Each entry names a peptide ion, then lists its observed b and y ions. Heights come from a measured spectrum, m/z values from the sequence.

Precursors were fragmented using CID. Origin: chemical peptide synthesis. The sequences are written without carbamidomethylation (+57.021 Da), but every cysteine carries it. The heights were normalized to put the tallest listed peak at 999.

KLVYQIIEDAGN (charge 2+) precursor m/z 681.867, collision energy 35
(1234.631,106) = y11
(1230.673,383) = b11
(1173.651,511) = b10
(1121.547,57) = y10
(1102.614,229) = b9
(1022.479,379) = y9
(987.587,542) = b8
(859.416,626) = y8
(858.545,999) = b7
(745.461,741) = b6
(731.357,243) = y7
(632.377,305) = b5
(618.273,620) = y6
(615.840,371) = b11 2+
(587.329,216) = b10 2+
(551.811,201) = b9 2+
(505.189,546) = y5
(504.318,204) = b4
(494.297,42) = b8 2+
(376.146,176) = y4
(373.234,38) = b6 2+
(341.255,188) = b3
(261.119,74) = y3
(242.186,24) = b2
(190.082,3) = y2

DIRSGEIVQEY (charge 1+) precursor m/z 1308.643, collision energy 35
(1193.616,999) = y10
(1127.569,86) = b10
(1080.532,25) = y9
(998.527,17) = b9
(924.431,3) = y8
(870.468,11) = b8
(837.399,1) = y7
(780.377,1) = y6
(771.400,7) = b7
(658.315,21) = b6
(651.335,1) = y5
(538.251,2) = y4
(529.273,3) = b5
(472.251,3) = b4
(439.182,1) = y3
(385.219,4) = b3

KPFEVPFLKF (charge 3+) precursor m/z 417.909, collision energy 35
(958.540,2) = b8
(845.456,3) = b7
(750.455,1) = y6
(698.387,1) = b6
(651.386,226) = y5
(601.334,415) = b5
(562.313,4) = y9 2+
(554.334,79) = y4
(543.821,23) = b9 2+
(513.787,10) = y8 2+
(502.266,189) = b4
(479.773,9) = b8 2+
(440.252,1) = y7 2+
(423.231,7) = b7 2+
(407.265,58) = y3
(375.731,19) = y6 2+
(373.223,2) = b3
(349.697,87) = b6 2+
(326.197,999) = y5 2+
(301.171,82) = b5 2+
(294.181,11) = y2
(251.637,5) = b4 2+
(226.155,9) = b2
(204.136,2) = y3 2+
(187.115,1) = b3 2+
(166.086,15) = y1

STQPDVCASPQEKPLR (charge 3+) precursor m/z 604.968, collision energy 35
(1300.547,1) = b12
(1284.673,1) = y11
(1185.604,1) = y10
(1043.446,4) = b10
(1025.574,2) = y9
(954.537,2) = y8
(946.393,5) = b9
(867.505,13) = y7
(859.361,4) = b8
(819.893,3) = b15 2+
(812.909,328) = y14 2+
(788.324,3) = b7
(770.452,5) = y6
(763.351,19) = b14 2+
(748.880,999) = y13 2+
(700.354,29) = y12 2+
(642.840,45) = y11 2+
(628.294,9) = b6
(593.306,312) = y10 2+
(529.225,7) = b5
(513.351,51) = y4
(513.291,51) = y9 2+
(477.772,38) = y8 2+
(434.256,32) = y7 2+
(414.198,3) = b4
(385.256,12) = y3
(317.146,27) = b3
(288.203,2) = y2
(257.179,8) = y4 2+
(189.087,15) = b2
(175.119,1) = y1

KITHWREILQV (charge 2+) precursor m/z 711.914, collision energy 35
(1305.743,8) = b10
(1294.727,133) = y10
(1181.643,192) = y9
(1177.684,258) = b9
(1080.595,180) = y8
(1064.600,218) = b8
(951.516,75) = b7
(943.536,301) = y7
(822.473,51) = b6
(757.457,124) = y6
(666.372,116) = b5
(653.375,999) = b10 2+
(647.867,187) = y10 2+
(601.356,49) = y5
(591.325,174) = y9 2+
(589.346,401) = b9 2+
(540.801,85) = y8 2+
(532.804,252) = b8 2+
(480.293,93) = b4
(476.262,16) = b7 2+
(472.313,19) = y4
(472.272,19) = y7 2+
(379.232,9) = y6 2+
(359.229,37) = y3
(343.234,35) = b3
(246.145,42) = y2
(242.186,68) = b2

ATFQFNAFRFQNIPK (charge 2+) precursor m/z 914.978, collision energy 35
(1757.912,1) = y14
(1682.844,4) = b14
(1656.865,5) = y13
(1585.791,999) = b13
(1509.796,8) = y12
(1472.707,120) = b12
(1381.738,52) = y11
(1358.664,109) = b11
(1234.669,96) = y10
(1230.605,70) = b10
(1120.626,70) = y9
(1083.537,159) = b9
(1049.589,77) = y8
(927.436,12) = b8
(902.521,69) = y7
(879.460,51) = y14 2+
(828.936,85) = y13 2+
(793.399,161) = b13 2+
(780.367,49) = b7
(755.402,36) = y12 2+
(746.420,84) = y6
(736.857,177) = b12 2+
(709.330,20) = b6
(691.372,31) = y11 2+
(679.836,56) = b11 2+
(617.838,16) = y10 2+
(615.806,13) = b10 2+
(599.351,28) = y5
(595.287,32) = b5
(542.272,13) = b9 2+
(525.298,4) = y8 2+
(471.293,38) = y4
(448.219,10) = b4
(357.250,28) = y3
(320.160,3) = b3

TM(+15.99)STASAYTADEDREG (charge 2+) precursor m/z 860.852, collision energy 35
(1619.649,1) = y15
(1516.622,12) = b14
(1472.614,412) = y14
(1385.582,124) = y13
(1360.521,70) = b13
(1284.534,261) = y12
(1245.494,43) = b12
(1213.497,715) = y11
(1126.465,484) = y10
(1116.451,121) = b11
(1055.428,999) = y9
(1001.424,68) = b10
(930.387,83) = b9
(892.364,954) = y8
(829.340,370) = b8
(823.336,267) = b15 2+
(810.328,45) = y15 2+
(791.317,501) = y7
(758.815,90) = b14 2+
(736.810,27) = y14 2+
(720.279,526) = y6
(693.294,14) = y13 2+
(666.276,77) = b7
(607.252,3) = y11 2+
(605.253,229) = y5
(595.239,44) = b6
(528.217,3) = y9 2+
(508.207,83) = b5
(476.210,153) = y4
(446.686,8) = y8 2+
(437.170,52) = b4
(361.183,114) = y3
(336.122,40) = b3
(249.090,43) = b2

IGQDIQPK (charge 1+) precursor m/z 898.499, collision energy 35
(785.415,101) = y7
(752.394,54) = b7
(728.394,79) = y6
(655.341,999) = b6
(600.335,129) = y5
(527.282,309) = b5
(485.308,564) = y4
(414.198,394) = b4
(372.224,146) = y3
(299.171,77) = b3

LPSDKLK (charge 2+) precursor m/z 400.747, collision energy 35
(687.404,283) = y6
(654.382,40) = b6
(590.351,305) = y5
(541.298,22) = b5
(503.319,18) = y4
(413.203,45) = b4
(388.292,49) = y3
(344.205,999) = y6 2+
(327.695,2) = b6 2+
(298.176,8) = b3
(295.679,48) = y5 2+
(271.153,1) = b5 2+
(260.197,12) = y2
(252.163,1) = y4 2+
(211.144,79) = b2
(147.113,14) = y1

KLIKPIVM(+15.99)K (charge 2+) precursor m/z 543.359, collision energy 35
(957.617,499) = y8
(939.606,218) = b8
(844.532,858) = y7
(792.571,327) = b7
(731.448,568) = y6
(693.502,118) = b6
(603.353,999) = y5
(580.418,10) = b5
(506.301,39) = y4
(483.365,361) = b4
(479.312,889) = y8 2+
(470.307,140) = b8 2+
(422.770,69) = y7 2+
(396.789,13) = b7 2+
(393.217,166) = y3
(366.228,84) = y6 2+
(355.270,320) = b3
(347.255,2) = b6 2+
(302.180,55) = y5 2+
(294.148,172) = y2
(242.186,215) = b2

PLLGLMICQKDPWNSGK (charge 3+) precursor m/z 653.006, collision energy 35
(1332.636,2) = y11
(1269.669,4) = b11
(1219.552,6) = y10
(1154.642,3) = b10
(1059.522,48) = y9
(1026.547,6) = b9
(931.463,23) = y8
(930.479,151) = y16 2+
(905.953,11) = b16 2+
(898.489,7) = b8
(877.442,5) = b15 2+
(873.937,999) = y15 2+
(833.926,7) = b14 2+
(817.395,398) = y14 2+
(803.368,45) = y7
(788.884,87) = y13 2+
(738.458,21) = b7
(732.342,85) = y12 2+
(688.341,167) = y6
(683.865,6) = b12 2+
(666.822,32) = y11 2+
(635.338,159) = b11 2+
(625.374,41) = b6
(610.280,41) = y10 2+
(591.289,11) = y5
(577.825,7) = b10 2+
(530.265,6) = y9 2+
(494.334,24) = b5
(466.235,26) = y8 2+
(405.209,9) = y4
(402.188,1) = y7 2+
(381.250,12) = b4
(344.674,9) = y6 2+
(324.228,29) = b3
(296.148,2) = y5 2+
(291.166,9) = y3
(211.144,50) = b2
(204.134,3) = y2

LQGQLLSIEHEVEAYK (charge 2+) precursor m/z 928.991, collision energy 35
(1710.870,74) = b15
(1615.833,143) = y14
(1558.811,8) = y13
(1547.806,168) = b14
(1476.769,191) = b13
(1430.753,216) = y12
(1347.727,144) = b12
(1317.668,490) = y11
(1248.658,106) = b11
(1204.584,999) = y10
(1119.616,108) = b10
(1117.552,285) = y9
(1004.468,415) = y8
(982.557,20) = b9
(875.426,291) = y7
(872.449,170) = y15 2+
(855.938,34) = b15 2+
(853.514,47) = b8
(808.420,483) = y14 2+
(779.909,37) = y13 2+
(774.407,50) = b14 2+
(740.430,27) = b7
(738.367,131) = y6
(715.880,38) = y12 2+
(674.367,14) = b12 2+
(659.338,19) = y11 2+
(653.398,104) = b6
(624.833,16) = b11 2+
(609.324,163) = y5
(602.796,6) = y10 2+
(559.280,11) = y9 2+
(540.314,45) = b5
(510.256,67) = y4
(427.230,38) = b4
(381.213,106) = y3
(310.176,62) = y2
(299.171,32) = b3